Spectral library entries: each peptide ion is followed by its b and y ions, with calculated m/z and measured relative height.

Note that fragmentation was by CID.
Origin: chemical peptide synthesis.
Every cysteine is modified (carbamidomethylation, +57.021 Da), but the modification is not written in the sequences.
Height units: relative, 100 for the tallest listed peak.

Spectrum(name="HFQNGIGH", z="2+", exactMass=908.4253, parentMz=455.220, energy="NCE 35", mz_values=[156.077,754.363,285.135,772.374,697.342,213.098,386.690,625.305,383.204,377.685,527.236,497.247,584.258,413.193,249.127,326.182,313.156,349.174,192.106,292.632,264.122], intensity_values=[100,73,70,55,54,50,30,30,23,16,14,13,10,9,8,6,5,4,2,2,1], ion=["y1","b7","b2","y7","b6","y2","y7²⁺","y6","y4","b7²⁺","b4","y5","b5","b3","y5²⁺","y3","y6²⁺","b6²⁺","y4²⁺","b5²⁺","b4²⁺"])

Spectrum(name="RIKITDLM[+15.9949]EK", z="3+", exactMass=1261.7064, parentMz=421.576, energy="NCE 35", mz_values=[536.275,398.287,651.302,364.227,752.349,511.371,256.189,376.678,558.808,306.713,147.113,494.286,270.192,276.155,612.419,727.446,865.434], intensity_values=[100,97,68,62,47,44,41,32,29,24,18,18,15,6,6,6,6], ion=["y4","b3","y5","b6²⁺","y6","b4","b4²⁺","y6²⁺","b9²⁺","b5²⁺","y1","b8²⁺","b2","y2","b5","b6","y7"])

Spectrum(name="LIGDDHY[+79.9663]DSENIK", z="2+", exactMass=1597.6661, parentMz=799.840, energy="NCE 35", mz_values=[686.756,590.314,1009.366,670.246,743.298,600.732,1085.430,948.371,1452.568,1339.484,726.788,1372.505,705.341,1200.457,1225.441,543.219,651.310,658.246,374.240,613.224,894.339,399.224,514.251,260.197,1096.398,548.703,474.689,503.282,1315.484,326.158], intensity_values=[100,44,42,30,29,25,24,23,23,19,18,18,15,15,15,13,13,13,11,10,8,7,6,5,5,4,3,3,2,1], ion=["y11²⁺","y5","b8","b11²⁺","y12²⁺","y9²⁺","y8","y7","b12","b11","b12²⁺","y11","y6","y9","b10","y8²⁺","b6","y10²⁺","y3","b10²⁺","b7","b4","b5","y2","b9","b9²⁺","y7²⁺","y4","y10","b6²⁺"])

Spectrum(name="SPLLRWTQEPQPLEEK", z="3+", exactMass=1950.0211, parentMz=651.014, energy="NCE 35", mz_values=[840.446,420.727,556.298,883.975,615.335,827.433,1111.589,770.891,491.777,838.444,668.854,969.489,982.547,854.488,276.155,567.361,298.176,427.748,692.841,753.441,773.922,902.965,411.260,518.282,599.801,1097.547,405.198,549.277,604.825,743.393,485.248,717.380,377.224], intensity_values=[100,64,59,47,43,41,30,29,17,17,16,16,10,8,7,7,6,6,6,6,6,6,5,5,5,5,4,4,4,3,2,2,1], ion=["y7","y7²⁺","b9²⁺","y14²⁺","y5","y13²⁺","b9","y12²⁺","b8²⁺","b14²⁺","b11²⁺","y8","b8","b7","y2","b5","b3","b7²⁺","y11²⁺","b6","b13²⁺","b15²⁺","b4","y4","y10²⁺","y9","y3","y9²⁺","b10²⁺","y6","y8²⁺","b12²⁺","b6²⁺"])

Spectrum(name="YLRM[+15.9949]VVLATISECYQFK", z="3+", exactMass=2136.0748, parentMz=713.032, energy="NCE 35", mz_values=[580.291,961.408,962.549,623.792,874.376,922.458,585.303,588.274,632.360,745.334,532.302,858.428,680.334,987.513,294.181,776.897,778.428,995.992,696.881,422.240,481.778,679.360,930.971,891.512,1063.597,1074.492,1175.540,1176.681,373.171,537.750,729.869,852.920,340.183,389.718,433.256,446.260,779.403,277.155,437.692,1246.577,211.624,290.649], intensity_values=[100,97,59,46,38,38,31,31,31,30,28,21,20,18,17,17,15,15,13,10,10,10,10,8,8,7,7,7,6,6,6,6,4,4,4,4,4,3,3,3,1,1], ion=["b4","y7","b8","y10²⁺","y6","b15²⁺","y4","y9²⁺","b11²⁺","y5","b9²⁺","b14²⁺","y11²⁺","y16²⁺","y2","b13²⁺","b6","b16²⁺","b12²⁺","y3","b8²⁺","b5","y15²⁺","b7","b9","y8","y9","b10","y5²⁺","y8²⁺","y12²⁺","y14²⁺","b5²⁺","b6²⁺","b3","b7²⁺","y13²⁺","b2","y6²⁺","y10","y3²⁺","b4²⁺"])

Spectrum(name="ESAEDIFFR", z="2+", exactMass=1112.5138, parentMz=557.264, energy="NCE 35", mz_values=[469.256,322.187,288.119,697.367,826.409,582.340,175.119,939.409,449.227,413.708,417.162,897.446,492.743,532.189,645.273,217.082,792.341], intensity_values=[100,33,32,30,22,19,17,12,7,4,4,4,3,3,3,2,2], ion=["y3","y2","b3","y5","y6","y4","y1","b8","y7²⁺","y6²⁺","b4","y7","y8²⁺","b5","b6","b2","b7"])

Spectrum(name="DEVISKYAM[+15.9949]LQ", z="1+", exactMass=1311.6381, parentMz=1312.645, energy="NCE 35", mz_values=[1166.576,835.420,906.457,856.423,1197.618,1053.492,769.391,969.507,1068.576,544.261,457.229,672.356,641.296], intensity_values=[100,55,49,37,36,29,16,15,15,10,9,8,4], ion=["b10","b7","b8","y7","y10","b9","y6","y8","y9","b5","b4","b6","y5"])

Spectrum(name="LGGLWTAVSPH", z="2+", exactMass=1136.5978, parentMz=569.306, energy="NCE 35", mz_values=[797.394,798.451,611.315,340.162,527.298,510.267,512.764,439.230,341.218,628.345,699.382,228.134,253.130,484.253,885.483,910.478,967.500,1024.521,455.743,171.113,982.536], intensity_values=[100,95,86,55,40,37,34,31,26,15,15,14,12,12,8,8,7,5,4,3,2], ion=["y7","b8","y6","y3","b5","y5","y10²⁺","y4","b4","b6","b7","b3","y2","y9²⁺","b9","y8","y9","y10","y8²⁺","b2","b10"])

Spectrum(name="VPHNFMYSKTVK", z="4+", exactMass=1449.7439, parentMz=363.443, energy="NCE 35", mz_values=[451.232,445.205,335.181,428.733,559.289,334.187,502.268], intensity_values=[100,6,3,2,2,1,1], ion=["y11³⁺","b7²⁺","y8³⁺","y7²⁺","y9²⁺","b3","y8²⁺"])

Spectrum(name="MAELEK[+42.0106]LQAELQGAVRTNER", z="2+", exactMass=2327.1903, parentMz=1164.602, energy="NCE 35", mz_values=[999.042,877.979,1143.623,1013.025,1063.564,519.252,857.444,792.926,1056.539,744.360,942.500,672.355,985.502,572.315,636.836,902.480,1099.082,1185.582,1298.666,1809.953,1030.539,1343.703,418.204,1272.666,445.212,574.254,736.384,774.422,1426.725,1471.761,845.459,1077.547,1483.746,1554.783,1883.993,1911.000,675.353,777.895,905.480,1653.852], intensity_values=[100,89,46,20,13,12,12,10,10,9,9,8,7,6,6,6,6,6,6,6,5,5,4,4,3,3,3,3,3,3,2,2,2,2,2,2,1,1,1,1], ion=["y17²⁺","y15²⁺","y10","b18²⁺","y18²⁺","y4","b7","y14²⁺","b9","b6","y16²⁺","y12²⁺","b8","y10²⁺","y11²⁺","y8","y19²⁺","b10","b11","b16","y9","y12","y3","y11","b4","b5","y13²⁺","y6","b12","y13","y7","b19²⁺","b13","b14","y16","b17","y5","b14²⁺","b16²⁺","b15"])

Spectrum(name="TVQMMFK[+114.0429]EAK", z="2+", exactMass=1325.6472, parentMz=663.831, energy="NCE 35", mz_values=[555.260,563.773,736.399,998.480,867.439,1126.538,589.330,329.182,591.263,980.469,1180.549,1109.512,460.222,347.193,738.331,613.307,499.744,201.123,218.150,434.223,490.738], intensity_values=[100,44,29,26,22,18,17,14,14,10,9,8,7,6,6,5,4,3,2,2,1], ion=["b8²⁺","y8²⁺","y5","y7","y6","y8","y4","b3","b5","b7","b9","b8","b4","y3","b6","y9²⁺","y7²⁺","b2","y2","y6²⁺","b7²⁺"])

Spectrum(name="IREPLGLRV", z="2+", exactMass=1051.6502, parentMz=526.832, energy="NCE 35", mz_values=[468.293,654.430,783.472,779.477,399.235,270.192,666.393,609.372,470.290,444.293,390.242,496.288,274.187,557.377,327.719,387.271,935.578,333.700], intensity_values=[100,76,50,30,27,19,17,16,9,8,5,5,4,4,2,2,2,1], ion=["b8²⁺","y6","y7","b7","b3","b2","b6","b5","y8²⁺","y4","b7²⁺","b4","y2","y5","y6²⁺","y3","b8","b6²⁺"])

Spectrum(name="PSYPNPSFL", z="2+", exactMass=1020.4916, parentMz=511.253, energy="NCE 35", mz_values=[463.255,559.251,445.208,890.404,743.336,279.170,674.351,348.155,577.298,366.202,656.304], intensity_values=[100,99,59,59,51,35,25,17,11,6,6], ion=["y4","b5","b4","b8","b7","y2","y6","b3","y5","y3","b6"])

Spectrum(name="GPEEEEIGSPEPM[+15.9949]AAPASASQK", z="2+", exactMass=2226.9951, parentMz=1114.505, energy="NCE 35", mz_values=[1300.620,688.362,1444.674,1074.525,1540.647,928.389,1387.652,1154.485,784.336,759.400,1557.758,671.252,841.357,830.437,1469.610,520.273,542.209,362.203,1686.800,1708.737,433.241,1398.573,1866.806,413.167,908.425,1203.567,591.310,694.330,779.383,1025.442,1795.769,537.766,977.472,1953.838], intensity_values=[100,89,73,72,47,31,26,23,22,17,14,11,10,9,9,7,6,5,5,5,4,4,4,3,3,3,2,2,2,2,2,1,1,1], ion=["y13","y7","y15","y11","b15","b9","y14","b11","b7","y8","y16","b6","b8","y9","b14","y5","b5","y3","y17","b17","y4","b13","b19","b4","y18²⁺","y12","y6","y14²⁺","y16²⁺","b10","b18","y11²⁺","y10","b20"])